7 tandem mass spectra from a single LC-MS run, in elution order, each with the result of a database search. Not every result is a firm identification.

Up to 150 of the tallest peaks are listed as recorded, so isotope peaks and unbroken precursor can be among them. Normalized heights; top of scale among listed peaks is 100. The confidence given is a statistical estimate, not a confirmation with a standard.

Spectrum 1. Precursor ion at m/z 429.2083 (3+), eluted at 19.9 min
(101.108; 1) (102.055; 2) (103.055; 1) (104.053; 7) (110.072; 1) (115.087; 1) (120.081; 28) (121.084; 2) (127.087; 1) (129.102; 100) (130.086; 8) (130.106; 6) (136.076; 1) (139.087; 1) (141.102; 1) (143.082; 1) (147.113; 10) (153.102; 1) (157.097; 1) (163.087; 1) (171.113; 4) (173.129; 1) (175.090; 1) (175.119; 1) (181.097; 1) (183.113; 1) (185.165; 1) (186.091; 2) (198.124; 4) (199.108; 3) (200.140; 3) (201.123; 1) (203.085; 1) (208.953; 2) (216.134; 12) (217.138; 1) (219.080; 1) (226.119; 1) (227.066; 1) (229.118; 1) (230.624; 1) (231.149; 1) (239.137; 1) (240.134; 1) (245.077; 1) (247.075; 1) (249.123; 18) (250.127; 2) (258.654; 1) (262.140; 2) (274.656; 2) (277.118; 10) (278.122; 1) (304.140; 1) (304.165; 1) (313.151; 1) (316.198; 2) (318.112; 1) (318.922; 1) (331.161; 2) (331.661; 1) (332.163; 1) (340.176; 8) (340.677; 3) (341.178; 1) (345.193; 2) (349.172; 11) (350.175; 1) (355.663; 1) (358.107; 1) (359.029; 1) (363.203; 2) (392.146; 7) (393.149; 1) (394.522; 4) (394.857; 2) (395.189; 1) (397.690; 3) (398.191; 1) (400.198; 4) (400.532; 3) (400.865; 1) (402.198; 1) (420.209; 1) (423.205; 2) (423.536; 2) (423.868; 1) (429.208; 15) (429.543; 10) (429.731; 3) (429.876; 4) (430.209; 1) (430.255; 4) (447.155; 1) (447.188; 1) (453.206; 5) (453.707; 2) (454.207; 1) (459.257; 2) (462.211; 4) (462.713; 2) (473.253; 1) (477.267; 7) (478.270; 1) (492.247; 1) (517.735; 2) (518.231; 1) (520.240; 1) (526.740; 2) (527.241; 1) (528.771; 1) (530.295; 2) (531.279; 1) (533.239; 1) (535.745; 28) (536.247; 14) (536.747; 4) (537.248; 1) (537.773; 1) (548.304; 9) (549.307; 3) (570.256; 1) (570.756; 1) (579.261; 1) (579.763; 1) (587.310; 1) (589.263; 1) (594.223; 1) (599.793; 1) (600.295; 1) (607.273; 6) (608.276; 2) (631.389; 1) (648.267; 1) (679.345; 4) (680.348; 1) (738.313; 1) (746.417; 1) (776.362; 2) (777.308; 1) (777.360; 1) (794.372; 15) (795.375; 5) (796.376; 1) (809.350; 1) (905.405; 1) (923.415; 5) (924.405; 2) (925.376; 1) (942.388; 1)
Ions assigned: 147.113 y(1) +K, 262.140 y(2) +D, 349.172 y(3) +S, 175.090 y(3)++, 477.267 y(4) +K, 239.137 y(4)++, 548.304 y(5) +A, 274.656 y(5)++, 679.345 y(6) +M, 340.176 y(6)++, 794.372 y(7) +D, 397.690 y(7)++, 923.415 y(8) +E, 462.211 y(8)++, 535.745 y(9)++ +F, 599.793 y(10)++ +K, 400.198 y(10)+++, 216.134 b(2) +SK, 363.203 b(3) +F, 492.247 b(4) +E, 607.273 b(5) +D, 304.140 b(5)++, 738.313 b(6) +M, 809.350 b(7) +A, 570.256 b(10)++ +KSD, 129.102 y(1)-H2O, 130.086 y(1)-NH3, 331.161 y(3)-H2O, 459.257 y(4)-H2O, 230.624 y(4)-NH3++, 530.295 y(5)-H2O, 531.279 y(5)-NH3, 776.362 y(7)-H2O, 905.405 y(8)-H2O, 453.206 y(8)-H2O++, 526.740 y(9)-H2O++, 198.124 b(2)-H2O, 199.108 b(2)-NH3, 345.193 b(3)-H2O, 589.263 b(5)-H2O, 423.205 p-H2O+++, 423.536 p-NH3+++, 429.208 p+++, 200.140 internal AK, 203.085 internal MA, 219.080 internal DM-CO, 227.066 internal ED-H2O, 245.077 internal ED, 247.075 internal DM, 249.123 internal FE-CO, 277.118 internal FE, 318.112 internal DMA, 392.146 internal FED, 402.198 internal AKSD, 447.155 internal EDMA, 520.240 internal KFED, 101.108 imm. K, 102.055 imm. E, 104.053 imm. M, 120.081 imm. F, 121.084 imm. F iso1, 130.106 y(1)-H2O iso1, 217.138 b(2) iso1, 250.127 internal FE-CO iso1, 278.122 internal FE iso1, 332.163 y(3)-H2O iso1, 340.677 y(6)++ iso1, 341.178 y(6)++ iso2, 350.175 y(3) iso1, 393.149 internal FED iso1, 398.191 y(7)++ iso1, 400.532 y(10)+++ iso1, 400.865 y(10)+++ iso2, 423.868 p-NH3+++ iso1, 429.543 p+++ iso1, 429.876 p+++ iso2, 430.209 p+++ iso3, 453.707 y(8)-H2O++ iso1, 454.207 y(8)-H2O++ iso2, 462.713 y(8)++ iso1, 478.270 y(4) iso1, 527.241 y(9)-H2O++ iso1, 536.247 y(9)++ iso1, 536.747 y(9)++ iso2, 537.248 y(9)++ iso3, 549.307 y(5) iso1, 570.756 b(10)++ iso1, 600.295 y(10)++ iso1, 608.276 b(5) iso1, 680.348 y(6) iso1, 777.360 y(7)-H2O iso1, 795.375 y(7) iso1, 796.376 y(7) iso2
Candidates, best first:
* SKFEDMAKSDK, 99%
Neutral mass: 1284.603 Da
Stretches of unproven order: none

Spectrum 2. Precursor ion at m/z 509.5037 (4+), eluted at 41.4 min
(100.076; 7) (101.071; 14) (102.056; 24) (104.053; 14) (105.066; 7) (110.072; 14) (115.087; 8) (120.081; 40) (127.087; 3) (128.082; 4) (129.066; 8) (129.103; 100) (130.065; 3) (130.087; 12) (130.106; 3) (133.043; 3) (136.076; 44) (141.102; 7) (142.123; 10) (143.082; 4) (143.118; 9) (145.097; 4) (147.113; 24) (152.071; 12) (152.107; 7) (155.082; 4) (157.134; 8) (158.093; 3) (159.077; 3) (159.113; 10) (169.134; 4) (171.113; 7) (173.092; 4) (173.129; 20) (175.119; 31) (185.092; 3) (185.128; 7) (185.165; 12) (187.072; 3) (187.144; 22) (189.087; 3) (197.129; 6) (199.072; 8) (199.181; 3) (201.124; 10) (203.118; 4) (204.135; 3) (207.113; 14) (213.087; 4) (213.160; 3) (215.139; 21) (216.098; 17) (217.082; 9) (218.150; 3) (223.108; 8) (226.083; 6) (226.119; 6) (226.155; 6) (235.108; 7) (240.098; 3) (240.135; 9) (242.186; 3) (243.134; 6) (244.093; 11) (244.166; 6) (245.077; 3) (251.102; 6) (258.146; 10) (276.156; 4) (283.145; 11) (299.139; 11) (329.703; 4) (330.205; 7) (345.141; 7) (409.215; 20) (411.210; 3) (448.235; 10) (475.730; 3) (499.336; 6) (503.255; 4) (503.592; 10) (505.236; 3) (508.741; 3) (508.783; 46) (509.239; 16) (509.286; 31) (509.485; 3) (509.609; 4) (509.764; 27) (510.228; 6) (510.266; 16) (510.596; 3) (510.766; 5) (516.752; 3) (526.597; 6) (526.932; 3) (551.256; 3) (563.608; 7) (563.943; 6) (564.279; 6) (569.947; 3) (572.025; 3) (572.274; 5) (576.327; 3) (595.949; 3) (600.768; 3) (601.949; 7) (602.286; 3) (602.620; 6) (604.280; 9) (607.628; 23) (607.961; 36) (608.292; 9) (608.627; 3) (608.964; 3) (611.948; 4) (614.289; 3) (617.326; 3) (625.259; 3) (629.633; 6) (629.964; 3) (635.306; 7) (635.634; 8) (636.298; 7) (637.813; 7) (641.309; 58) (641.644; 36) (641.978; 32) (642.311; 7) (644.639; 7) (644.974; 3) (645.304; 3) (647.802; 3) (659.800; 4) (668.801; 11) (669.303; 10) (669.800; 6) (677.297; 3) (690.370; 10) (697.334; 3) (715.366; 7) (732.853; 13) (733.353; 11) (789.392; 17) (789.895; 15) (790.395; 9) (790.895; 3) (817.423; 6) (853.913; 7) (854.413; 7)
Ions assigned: 175.119 y(1) +R, 448.235 y(3) +C(+57.02)L, 576.327 y(4) +K, 690.370 y(5) +N, 411.210 y(6)++ +M, 475.730 y(7)++ +E, 604.280 y(9)++ +EQ, 668.801 y(10)++ +E, 732.853 y(11)++ +K, 789.392 y(12)++ +L, 526.597 y(12)+++, 853.913 y(13)++ +E, 607.628 y(14)+++ +N, 641.309 y(15)+++ +T, 215.139 b(2) +LT, 158.093 y(1)-NH3, 659.800 y(10)-H2O++, 197.129 b(2)-H2O, 187.144 a(2), 345.141 internal TNE, 101.071 imm. Q, 102.056 imm. E, 104.053 imm. M, 133.043 imm. C(cam), 526.932 y(12)+++ iso1, 607.961 y(14)+++ iso1, 608.292 y(14)+++ iso2, 608.627 y(14)+++ iso3, 641.644 y(15)+++ iso1, 641.978 y(15)+++ iso2, 642.311 y(15)+++ iso3, 669.303 y(10)++ iso1, 669.800 y(10)++ iso2, 733.353 y(11)++ iso1, 789.895 y(12)++ iso1, 790.395 y(12)++ iso2, 790.895 y(12)++ iso3, 854.413 y(13)++ iso1
Candidates, best first:
* LTNELKEEQEMNKC(+57.02)LR, 99%
Neutral mass: 2033.986 Da
Stretches of unproven order: E8-Q9, C14-L15

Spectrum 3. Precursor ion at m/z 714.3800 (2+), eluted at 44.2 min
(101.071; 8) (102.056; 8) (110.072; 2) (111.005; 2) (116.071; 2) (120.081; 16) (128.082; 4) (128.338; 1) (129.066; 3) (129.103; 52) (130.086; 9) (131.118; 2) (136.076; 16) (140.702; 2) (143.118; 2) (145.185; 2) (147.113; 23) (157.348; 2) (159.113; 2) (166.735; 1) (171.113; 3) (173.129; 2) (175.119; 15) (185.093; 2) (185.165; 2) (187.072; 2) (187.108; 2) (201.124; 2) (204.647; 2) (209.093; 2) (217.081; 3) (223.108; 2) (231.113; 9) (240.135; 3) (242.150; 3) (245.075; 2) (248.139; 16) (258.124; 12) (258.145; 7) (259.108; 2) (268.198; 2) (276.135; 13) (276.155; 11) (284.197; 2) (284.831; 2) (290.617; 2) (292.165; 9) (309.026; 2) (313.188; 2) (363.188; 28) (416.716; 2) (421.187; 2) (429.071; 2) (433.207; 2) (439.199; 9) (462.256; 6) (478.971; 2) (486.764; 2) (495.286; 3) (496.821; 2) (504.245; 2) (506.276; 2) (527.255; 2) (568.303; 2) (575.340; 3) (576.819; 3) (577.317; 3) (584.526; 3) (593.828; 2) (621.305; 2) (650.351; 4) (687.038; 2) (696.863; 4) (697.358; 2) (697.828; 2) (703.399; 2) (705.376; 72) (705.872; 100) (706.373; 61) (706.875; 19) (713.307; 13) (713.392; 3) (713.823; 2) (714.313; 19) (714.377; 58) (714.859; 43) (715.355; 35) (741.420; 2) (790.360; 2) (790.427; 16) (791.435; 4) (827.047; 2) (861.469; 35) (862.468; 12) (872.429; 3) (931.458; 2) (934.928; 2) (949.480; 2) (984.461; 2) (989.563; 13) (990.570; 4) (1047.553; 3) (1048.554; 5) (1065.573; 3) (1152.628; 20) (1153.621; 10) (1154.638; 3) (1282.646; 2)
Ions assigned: 147.113 y(1) +K, 276.155 y(2) +E, 363.188 y(3) +S, 462.256 y(4) +V, 575.340 y(5) +L, 703.399 y(6) +Q, 790.427 y(7) +S, 861.469 y(8) +A, 989.563 y(9) +K, 495.286 y(9)++, 1152.628 y(10) +Y, 576.819 y(10)++, 650.351 y(11)++ +F, 276.135 b(2) +QF, 439.199 b(3) +Y, 1065.573 b(9), 129.103 y(1)-H2O, 130.086 y(1)-NH3, 258.145 y(2)-H2O, 258.124 b(2)-H2O, 259.108 b(2)-NH3, 421.187 b(3)-H2O, 621.305 b(5)-NH3, 949.480 b(8)-NH3, 1048.554 b(9)-NH3, 101.071 a(1), 248.139 a(2), 705.376 p-H2O++, 705.872 p-NH3++, 714.377 p++, 159.113 internal VS-CO, 187.108 internal VS, 217.081 internal SE, 242.150 internal QL, 292.165 internal YK, 102.056 imm. E, 120.081 imm. F, 136.076 imm. Y, 577.317 y(10)++ iso1, 706.373 p-NH3++ iso1, 706.875 p-NH3++ iso2, 791.435 y(7) iso1, 862.468 y(8) iso1, 990.570 y(9) iso1, 1153.621 y(10) iso1
Candidates, best first:
* QFYKASQLVSEK, 99%
Neutral mass: 1426.745 Da
Stretches of unproven order: none

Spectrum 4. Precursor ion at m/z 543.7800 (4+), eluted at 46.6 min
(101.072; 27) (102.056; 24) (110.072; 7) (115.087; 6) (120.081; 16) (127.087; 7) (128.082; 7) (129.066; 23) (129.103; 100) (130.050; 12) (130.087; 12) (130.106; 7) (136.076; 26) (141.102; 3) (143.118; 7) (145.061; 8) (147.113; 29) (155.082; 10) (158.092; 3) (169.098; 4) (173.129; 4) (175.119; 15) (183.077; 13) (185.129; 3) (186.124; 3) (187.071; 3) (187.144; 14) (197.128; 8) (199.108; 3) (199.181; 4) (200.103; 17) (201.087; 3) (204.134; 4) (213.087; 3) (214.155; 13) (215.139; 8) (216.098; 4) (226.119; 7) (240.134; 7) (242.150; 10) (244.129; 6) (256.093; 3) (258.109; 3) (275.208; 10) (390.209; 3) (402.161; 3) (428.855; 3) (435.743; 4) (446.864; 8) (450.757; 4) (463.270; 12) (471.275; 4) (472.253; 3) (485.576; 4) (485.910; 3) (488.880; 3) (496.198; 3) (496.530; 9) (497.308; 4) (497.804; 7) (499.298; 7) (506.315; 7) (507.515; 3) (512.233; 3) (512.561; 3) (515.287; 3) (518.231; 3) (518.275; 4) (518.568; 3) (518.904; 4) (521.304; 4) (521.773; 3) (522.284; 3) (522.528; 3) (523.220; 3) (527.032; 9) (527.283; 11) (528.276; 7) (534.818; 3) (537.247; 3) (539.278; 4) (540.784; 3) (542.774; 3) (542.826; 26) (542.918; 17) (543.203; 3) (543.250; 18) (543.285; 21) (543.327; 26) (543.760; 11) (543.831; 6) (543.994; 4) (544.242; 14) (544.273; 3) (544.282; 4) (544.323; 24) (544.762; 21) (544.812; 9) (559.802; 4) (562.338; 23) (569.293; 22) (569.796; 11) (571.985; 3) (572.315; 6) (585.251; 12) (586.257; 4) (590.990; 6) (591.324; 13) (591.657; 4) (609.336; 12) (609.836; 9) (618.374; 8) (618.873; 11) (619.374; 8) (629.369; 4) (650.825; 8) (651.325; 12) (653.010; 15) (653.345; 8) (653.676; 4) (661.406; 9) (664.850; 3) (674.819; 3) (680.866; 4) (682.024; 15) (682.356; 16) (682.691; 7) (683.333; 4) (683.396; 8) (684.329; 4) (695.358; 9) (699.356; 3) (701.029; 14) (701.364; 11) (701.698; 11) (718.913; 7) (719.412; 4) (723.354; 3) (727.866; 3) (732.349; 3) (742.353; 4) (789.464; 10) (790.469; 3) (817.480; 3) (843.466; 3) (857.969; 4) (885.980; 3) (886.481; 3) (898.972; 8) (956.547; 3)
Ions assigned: 147.113 y(1) +K, 275.208 y(2) +K, 463.270 y(4) +GM, 562.338 y(5) +V, 661.406 y(6) +V, 789.464 y(7) +Q, 680.866 y(13)++, 571.985 y(17)+++, 885.980 y(18)++ +G, 590.990 y(18)+++, 653.010 y(20)+++ +GE, 682.024 y(21)+++ +S, 701.029 y(22)+++ +G, 129.066 b(2) +AG, 216.098 b(3) +S, 402.161 b(5) +GE, 129.103 y(1)-H2O, 130.087 y(1)-NH3, 450.757 y(8)-NH3++, 101.072 a(2), 539.278 p-H2O++++, 102.056 imm. E, 130.106 y(1)-H2O iso1, 572.315 y(17)+++ iso1, 591.324 y(18)+++ iso1, 591.657 y(18)+++ iso2, 653.345 y(20)+++ iso1, 653.676 y(20)+++ iso2, 682.356 y(21)+++ iso1, 682.691 y(21)+++ iso2, 701.364 y(22)+++ iso1, 701.698 y(22)+++ iso2, 790.469 y(7) iso1, 886.481 y(18)++ iso1
Candidates, best first:
* AGSGEGPGKAGSEGLQQVVGMKK, 90%
Neutral mass: 2171.091 Da
Stretches of unproven order: G4-E5, P7-A10, G11-Q16, G20-M21

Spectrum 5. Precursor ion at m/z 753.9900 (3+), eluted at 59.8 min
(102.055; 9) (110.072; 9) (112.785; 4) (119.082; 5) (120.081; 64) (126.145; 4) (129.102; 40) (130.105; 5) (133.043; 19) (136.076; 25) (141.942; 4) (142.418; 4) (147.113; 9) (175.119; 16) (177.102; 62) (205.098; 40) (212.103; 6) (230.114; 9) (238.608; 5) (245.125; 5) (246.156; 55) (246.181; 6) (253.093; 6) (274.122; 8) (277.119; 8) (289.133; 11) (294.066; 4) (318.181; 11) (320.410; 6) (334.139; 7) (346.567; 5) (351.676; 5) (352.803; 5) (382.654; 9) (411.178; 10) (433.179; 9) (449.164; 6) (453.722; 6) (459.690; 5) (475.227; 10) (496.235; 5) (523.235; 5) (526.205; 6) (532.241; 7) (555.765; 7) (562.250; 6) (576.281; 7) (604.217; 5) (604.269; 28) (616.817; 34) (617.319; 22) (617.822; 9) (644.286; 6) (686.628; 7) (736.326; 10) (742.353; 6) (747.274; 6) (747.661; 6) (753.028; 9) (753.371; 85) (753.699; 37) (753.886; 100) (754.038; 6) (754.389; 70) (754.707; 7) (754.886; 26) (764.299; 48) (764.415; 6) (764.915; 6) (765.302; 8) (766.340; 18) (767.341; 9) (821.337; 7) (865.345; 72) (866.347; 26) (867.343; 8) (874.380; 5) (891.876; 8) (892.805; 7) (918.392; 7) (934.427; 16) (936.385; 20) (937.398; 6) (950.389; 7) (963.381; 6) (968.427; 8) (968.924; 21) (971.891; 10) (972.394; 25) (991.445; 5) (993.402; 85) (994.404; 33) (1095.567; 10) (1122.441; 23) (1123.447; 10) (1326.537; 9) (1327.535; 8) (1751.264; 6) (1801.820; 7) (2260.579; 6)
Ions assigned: 175.119 y(1) +R, 246.156 y(2) +A, 475.227 y(4) +ND, 604.269 y(5) +E, 764.299 y(6) +C(+57.02), 382.654 y(6)++, 865.345 y(7) +T, 433.179 y(7)++, 936.385 y(8) +A, 993.402 y(9) +G, 1122.441 y(10) +E, 1326.537 y(12) +GF, 891.876 y(16)++, 971.891 y(17)++ +C(+57.02), 205.098 b(2) +GF, 318.181 b(3) +I, 766.340 b(6) +C(+57.02)KC(+57.02), 934.427 b(8) +PA, 991.445 b(9) +G, 496.235 b(9)++, 950.389 b(17)++, 747.274 y(6)-NH3, 459.690 y(8)-H2O++, 963.381 y(17)-NH3++, 177.102 a(2), 212.103 internal GAT-H2O, 230.114 internal GAT, 274.122 internal IC(+57.02), 277.119 internal FE, 289.133 internal C(+57.02)K, 334.139 internal GFE, 449.164 internal C(+57.02)KC(+57.02), 562.250 internal IC(+57.02)KC(+57.02), 102.055 imm. E, 120.081 imm. F, 133.043 imm. C(cam), 765.302 y(6) iso1, 767.341 b(6) iso1, 866.347 y(7) iso1, 867.343 y(7) iso2, 994.404 y(9) iso1, 1123.447 y(10) iso1, 1327.535 y(12) iso1
Candidates, best first:
* GFIC(+57.02)KC(+57.02)PAGFEGATC(+57.02)ENDAR, 99%
Neutral mass: 2258.948 Da
Stretches of unproven order: G1-F2, K5-C6, P7-A8

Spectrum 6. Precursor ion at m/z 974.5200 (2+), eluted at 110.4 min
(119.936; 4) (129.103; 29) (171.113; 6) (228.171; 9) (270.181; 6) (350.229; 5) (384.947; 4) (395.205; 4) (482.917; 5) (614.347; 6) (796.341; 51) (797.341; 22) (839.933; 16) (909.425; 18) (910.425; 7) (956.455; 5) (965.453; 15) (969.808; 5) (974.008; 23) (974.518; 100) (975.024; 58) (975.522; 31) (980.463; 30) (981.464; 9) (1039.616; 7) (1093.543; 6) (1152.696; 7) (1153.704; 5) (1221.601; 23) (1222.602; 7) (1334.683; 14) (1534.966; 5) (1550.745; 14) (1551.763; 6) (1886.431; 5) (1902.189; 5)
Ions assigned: 395.205 y(3) +YGR, 796.341 y(7), 909.425 y(8) +L, 980.463 y(9) +A, 1093.543 y(10) +I, 1221.601 y(11) +Q, 1334.683 y(12) +I, 1550.745 y(14) +TD, 839.933 y(15)++ +K, 171.113 b(2) +AV, 270.181 b(3) +V, 614.347 b(6) +KTD, 1039.616 b(10), 1152.696 b(11) +L, 974.518 p++, 228.171 internal VK, 797.341 y(7) iso1, 910.425 y(8) iso1, 975.024 p++ iso1, 975.522 p++ iso2, 981.464 y(9) iso1, 1153.704 b(11) iso1, 1222.602 y(11) iso1
Candidates, best first:
* AVVKTDIQIALPSGC(+57.02)YGR, 99%
Neutral mass: 1947.025 Da
Stretches of unproven order: A1-V2, T5-D6, P12-C15, Y16-R18

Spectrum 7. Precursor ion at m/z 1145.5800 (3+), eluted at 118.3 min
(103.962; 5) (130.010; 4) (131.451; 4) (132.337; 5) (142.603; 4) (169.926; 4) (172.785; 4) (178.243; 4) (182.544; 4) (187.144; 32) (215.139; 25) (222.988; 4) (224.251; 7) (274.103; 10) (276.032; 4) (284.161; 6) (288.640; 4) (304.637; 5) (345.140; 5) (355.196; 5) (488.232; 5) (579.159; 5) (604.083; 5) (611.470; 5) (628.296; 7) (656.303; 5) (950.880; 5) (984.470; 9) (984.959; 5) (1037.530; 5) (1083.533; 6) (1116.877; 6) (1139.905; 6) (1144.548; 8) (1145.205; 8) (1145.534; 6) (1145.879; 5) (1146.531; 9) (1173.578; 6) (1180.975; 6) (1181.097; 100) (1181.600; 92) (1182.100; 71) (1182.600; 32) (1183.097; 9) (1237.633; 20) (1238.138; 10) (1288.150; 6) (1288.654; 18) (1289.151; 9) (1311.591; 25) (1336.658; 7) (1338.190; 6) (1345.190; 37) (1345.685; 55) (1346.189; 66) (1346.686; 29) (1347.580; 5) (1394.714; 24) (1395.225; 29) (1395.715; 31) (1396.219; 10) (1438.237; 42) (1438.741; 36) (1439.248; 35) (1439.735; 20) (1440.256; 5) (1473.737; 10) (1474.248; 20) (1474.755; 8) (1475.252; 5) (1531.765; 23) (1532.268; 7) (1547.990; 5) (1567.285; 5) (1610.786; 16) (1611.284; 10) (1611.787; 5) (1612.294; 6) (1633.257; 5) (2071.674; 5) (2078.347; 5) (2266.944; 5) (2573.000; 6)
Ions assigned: 1311.591 y(12), 656.303 y(12)++, 1181.097 y(22)++, 1237.633 y(23)++ +L, 1288.150 y(24)++ +T, 1345.190 y(25)++ +N, 1394.714 y(26)++ +V, 1438.237 y(27)++ +S, 1473.737 y(28)++ +A, 215.139 b(2) +TL, 488.232 b(5) +SAD, 1336.658 y(25)-NH3++, 284.161 b(3)-H2O, 355.196 b(4)-H2O, 628.296 b(7)-H2O, 187.144 a(2), 274.103 internal SAD, 345.140 internal SADA, 1181.600 y(22)++ iso1, 1182.100 y(22)++ iso2, 1182.600 y(22)++ iso3, 1238.138 y(23)++ iso1, 1288.654 y(24)++ iso1, 1289.151 y(24)++ iso2, 1345.685 y(25)++ iso1, 1346.189 y(25)++ iso2, 1346.686 y(25)++ iso3, 1395.225 y(26)++ iso1, 1395.715 y(26)++ iso2, 1396.219 y(26)++ iso3, 1438.741 y(27)++ iso1, 1439.248 y(27)++ iso2, 1474.248 y(28)++ iso1, 1474.755 y(28)++ iso2, 1475.252 y(28)++ iso3
Candidates, best first:
* TLSADASVNTLPVVVSREPSVPASC(+57.02)AVSATYER with an M+1 precursor, 45%
* TLSADASVN(+0.98)TLPVVVSREPSVPASC(+57.02)AVSATYER, 40%
Deamidation and a 13C precursor both add about 1 Da.
Neutral mass: 3433.718 Da (M+1 peak)

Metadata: Species: Homo sapiens. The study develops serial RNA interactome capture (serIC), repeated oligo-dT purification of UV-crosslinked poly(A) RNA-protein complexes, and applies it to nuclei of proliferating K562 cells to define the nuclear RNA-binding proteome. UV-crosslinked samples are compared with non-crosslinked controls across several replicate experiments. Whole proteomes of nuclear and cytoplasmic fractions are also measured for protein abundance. Experimental condition: strain: K562; material: cytoplasmic fraction; extract: total protein; method: nanoLC-MS/MS Q Exactive Plus, data-dependent. Digested with trypsin. Fragmentation technique: HCD.